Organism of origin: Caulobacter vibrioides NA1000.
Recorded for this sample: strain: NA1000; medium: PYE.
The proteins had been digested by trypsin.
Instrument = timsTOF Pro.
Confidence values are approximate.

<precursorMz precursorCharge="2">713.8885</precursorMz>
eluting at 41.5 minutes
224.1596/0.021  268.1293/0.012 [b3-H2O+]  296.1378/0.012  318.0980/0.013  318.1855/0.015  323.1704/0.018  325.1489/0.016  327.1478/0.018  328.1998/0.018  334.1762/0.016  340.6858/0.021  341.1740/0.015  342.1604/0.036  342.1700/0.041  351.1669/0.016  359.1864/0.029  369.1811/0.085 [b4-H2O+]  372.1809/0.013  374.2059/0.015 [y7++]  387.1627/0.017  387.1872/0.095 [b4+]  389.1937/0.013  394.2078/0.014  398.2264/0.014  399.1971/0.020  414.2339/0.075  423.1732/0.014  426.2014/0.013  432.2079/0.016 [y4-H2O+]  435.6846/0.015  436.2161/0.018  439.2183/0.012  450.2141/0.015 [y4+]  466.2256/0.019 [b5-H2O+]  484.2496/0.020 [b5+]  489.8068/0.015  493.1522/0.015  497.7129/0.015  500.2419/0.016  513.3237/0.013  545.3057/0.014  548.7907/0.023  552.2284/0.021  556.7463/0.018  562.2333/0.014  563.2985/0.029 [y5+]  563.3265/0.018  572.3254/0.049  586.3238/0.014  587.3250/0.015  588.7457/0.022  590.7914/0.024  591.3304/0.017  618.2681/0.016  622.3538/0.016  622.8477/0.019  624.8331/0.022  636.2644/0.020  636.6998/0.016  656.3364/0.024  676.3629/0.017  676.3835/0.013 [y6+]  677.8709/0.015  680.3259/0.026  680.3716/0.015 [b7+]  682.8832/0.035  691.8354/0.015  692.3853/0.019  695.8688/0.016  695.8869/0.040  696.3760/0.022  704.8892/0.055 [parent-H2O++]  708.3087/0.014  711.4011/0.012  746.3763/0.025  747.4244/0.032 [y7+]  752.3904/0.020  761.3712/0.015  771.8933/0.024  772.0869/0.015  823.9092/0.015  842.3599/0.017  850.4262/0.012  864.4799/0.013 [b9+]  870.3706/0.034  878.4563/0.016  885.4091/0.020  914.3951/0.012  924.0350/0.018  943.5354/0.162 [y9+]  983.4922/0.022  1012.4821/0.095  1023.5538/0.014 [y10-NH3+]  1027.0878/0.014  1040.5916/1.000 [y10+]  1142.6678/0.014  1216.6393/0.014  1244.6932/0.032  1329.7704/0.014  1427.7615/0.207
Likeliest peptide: PSTTPPVAIIMGSR
Reliability: high, 90%
Mass error: -1.8 ppm
Cleavages seen: 6 of 13
Neutral mass: 1425.762 Da
Residues whose order the peaks leave open: P1-T4, P6-V7, M11-R14